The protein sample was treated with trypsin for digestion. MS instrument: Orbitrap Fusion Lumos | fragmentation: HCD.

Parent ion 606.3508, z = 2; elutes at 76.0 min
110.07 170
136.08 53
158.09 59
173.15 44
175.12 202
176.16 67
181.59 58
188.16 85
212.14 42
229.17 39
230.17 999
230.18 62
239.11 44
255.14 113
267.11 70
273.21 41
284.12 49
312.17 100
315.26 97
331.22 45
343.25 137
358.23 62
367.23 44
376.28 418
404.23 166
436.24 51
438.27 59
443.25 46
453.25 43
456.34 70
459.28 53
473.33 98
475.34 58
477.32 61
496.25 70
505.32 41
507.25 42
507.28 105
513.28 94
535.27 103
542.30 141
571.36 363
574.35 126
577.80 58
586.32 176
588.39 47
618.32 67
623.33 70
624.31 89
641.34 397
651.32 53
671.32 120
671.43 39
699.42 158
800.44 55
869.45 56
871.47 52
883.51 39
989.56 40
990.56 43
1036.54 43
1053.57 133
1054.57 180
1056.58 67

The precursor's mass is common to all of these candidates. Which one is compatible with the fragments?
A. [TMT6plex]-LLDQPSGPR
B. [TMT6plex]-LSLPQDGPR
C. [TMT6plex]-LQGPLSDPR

[TMT6plex]-LLDQPSGPR, option A. b and y ions with a match: 9 for A, 4 for B and 3 for C.

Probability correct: 99%
Peak identities:
158.09,y1-NH3
175.12,y1
230.17,cleaved tag
255.14,y2-NH3
312.17,y3-NH3
315.26,a1
343.25,b1
456.34,b2
496.25,y5-NH3
513.28,y5
571.36,b3
623.33,y6-H2O
624.31,y6-NH3
641.34,y6
671.43,a4
699.42,b4
869.45,y8
883.51,b6